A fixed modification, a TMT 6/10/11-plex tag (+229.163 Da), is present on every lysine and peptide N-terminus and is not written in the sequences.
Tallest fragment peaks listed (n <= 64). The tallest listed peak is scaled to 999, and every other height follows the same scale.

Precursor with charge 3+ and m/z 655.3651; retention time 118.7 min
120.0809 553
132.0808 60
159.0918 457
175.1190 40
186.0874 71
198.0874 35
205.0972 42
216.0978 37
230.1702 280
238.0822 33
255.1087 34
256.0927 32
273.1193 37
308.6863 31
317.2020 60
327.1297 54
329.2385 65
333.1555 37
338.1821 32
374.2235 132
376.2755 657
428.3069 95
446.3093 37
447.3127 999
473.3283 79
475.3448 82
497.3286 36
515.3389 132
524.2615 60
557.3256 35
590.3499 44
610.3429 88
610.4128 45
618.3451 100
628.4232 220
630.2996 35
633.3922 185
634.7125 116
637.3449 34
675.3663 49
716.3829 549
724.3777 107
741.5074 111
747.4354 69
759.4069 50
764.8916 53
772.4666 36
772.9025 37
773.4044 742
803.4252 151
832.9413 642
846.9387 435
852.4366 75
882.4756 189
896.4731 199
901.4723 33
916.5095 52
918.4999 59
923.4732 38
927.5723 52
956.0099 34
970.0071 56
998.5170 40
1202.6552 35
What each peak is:
y(1)	175.1190
y(2)	338.1821
y(3)	524.2615
y(4)	637.3449
y(5)	724.3777
y(6)	852.4366
y(7)	923.4732
b(1)	329.2385
b(2)	428.3069
b(3)	515.3389
b(4)	628.4232
b(5)	741.5074
b(7)	927.5723
b(3)-H2O	497.3286
b(4)-H2O	610.4128
immonium W	159.0918
whole tag	230.1702
Peptide candidates:
  VVSLLADNAQSIWYR | 0.99
Mods: only the fixed ones | Chemical formula: C87[13C]4H143N22[15N]O25 | Calculated mass: 1963.0730 Da | Bond coverage: 13 of 14 | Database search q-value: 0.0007 | Source protein: Nuclear pore complex protein Nup154 (Nup154, Q9V463) | Residues: 1306-1320 | Species: Drosophila melanogaster

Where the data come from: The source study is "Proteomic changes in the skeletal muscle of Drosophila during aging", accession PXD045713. This one is from Drosophila melanogaster. Experimental condition: run type: fraction series; strain: w1118; material: thorax (skeletal muscle), male; mixed conditions: age 1 week and 8 weeks; fraction: 15. The protease here was trypsin. Acquisition details: instrument Orbitrap Fusion, fragmentation HCD.